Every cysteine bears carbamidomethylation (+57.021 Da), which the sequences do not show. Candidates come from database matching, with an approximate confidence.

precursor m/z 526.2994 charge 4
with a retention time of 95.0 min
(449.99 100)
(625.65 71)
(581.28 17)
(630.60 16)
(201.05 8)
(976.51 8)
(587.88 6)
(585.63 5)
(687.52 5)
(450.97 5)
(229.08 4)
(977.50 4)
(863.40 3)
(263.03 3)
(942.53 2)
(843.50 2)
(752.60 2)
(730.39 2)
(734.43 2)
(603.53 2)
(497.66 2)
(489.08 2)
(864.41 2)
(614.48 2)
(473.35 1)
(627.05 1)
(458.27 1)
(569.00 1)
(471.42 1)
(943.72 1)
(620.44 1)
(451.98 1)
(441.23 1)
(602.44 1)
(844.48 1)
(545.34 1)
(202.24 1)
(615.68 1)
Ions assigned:
449.99 y8^2
630.60 y11^2
752.60 y13^2
587.88 y15^3
625.65 y16^3
229.08 b2
730.39 b6
843.50 b7
942.53 b8
201.05 a2
581.28 b5-H2O or y10^2
844.48 b7 M+1
943.72 b8 M+1
Sequence: DLLEKMLVFDPRKRISAA (0.99)
Elemental formula: C94H160N26O26S
Precursor mass error: -1.6 ppm
Share of listed intensity explained: 80%
Cleavages seen: 7 of 17
Source protein: Mitogen-activated protein kinase sty1 (sty1, Q09892)
Measured neutral mass: 2101.168 Da
Stretches of unproven order: D1-L2, E4-K5, F9-D10, P11-A18

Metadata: The sample is from Schizosaccharomyces pombe OY26. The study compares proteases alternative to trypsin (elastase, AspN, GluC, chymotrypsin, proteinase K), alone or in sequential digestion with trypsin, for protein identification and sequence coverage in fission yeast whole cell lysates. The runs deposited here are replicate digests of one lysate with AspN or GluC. Recorded for this sample: strain: oy26; material: whole cell lysate; extract: in-gel digest with AspN. Protease for the digest: Asp-N. The peptide ions were fragmented by CID; the mass spectrometer was LTQ Orbitrap Elite. Fragment masses are of low resolution, good to about 0.5 m/z.